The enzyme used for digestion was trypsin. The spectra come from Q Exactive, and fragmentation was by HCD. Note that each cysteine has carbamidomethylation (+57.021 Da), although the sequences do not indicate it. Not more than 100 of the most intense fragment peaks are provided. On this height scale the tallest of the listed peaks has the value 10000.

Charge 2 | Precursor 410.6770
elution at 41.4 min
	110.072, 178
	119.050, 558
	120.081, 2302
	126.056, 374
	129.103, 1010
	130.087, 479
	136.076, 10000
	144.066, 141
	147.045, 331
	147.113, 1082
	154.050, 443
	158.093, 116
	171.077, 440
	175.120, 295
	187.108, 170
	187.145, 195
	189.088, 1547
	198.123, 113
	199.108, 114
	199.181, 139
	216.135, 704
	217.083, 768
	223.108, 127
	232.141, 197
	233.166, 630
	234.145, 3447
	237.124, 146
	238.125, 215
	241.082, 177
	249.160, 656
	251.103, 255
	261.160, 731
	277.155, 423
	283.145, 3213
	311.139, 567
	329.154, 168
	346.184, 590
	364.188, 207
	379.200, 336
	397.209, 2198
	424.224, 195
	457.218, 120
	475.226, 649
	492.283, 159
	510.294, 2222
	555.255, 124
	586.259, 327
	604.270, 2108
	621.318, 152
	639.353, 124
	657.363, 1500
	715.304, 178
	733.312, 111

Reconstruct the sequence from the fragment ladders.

With a charge of 2+, the precursor at m/z 410.6770 amounts to 819.339 Da as a neutral molecule.

y series, C-terminal end first, starting from the mass of water plus a proton (19.018):
y1 175.120: +156.102 = R
y2 232.141: +57.021 = G
y3 346.184: +114.043 = N
y4 475.226: +129.042 = E
y5 604.270: +129.044 = E
y6 733.312: +129.042 = E
Subtracting the last y ion from MH+: 87.03 = S

Spectrum assigned to SEEENGR (calc. 819.336 Da).

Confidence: very high
Identified fragments: y1-NH3 = 158.093; y1 = 175.120; a2 = 189.088; b2 = 217.083; y2 = 232.141; y3-NH3 = 329.154; y3 = 346.184; y4-H2O = 457.218; y4 = 475.226; y5-H2O = 586.259; y5 = 604.270; y6-H2O = 715.304; y6 = 733.312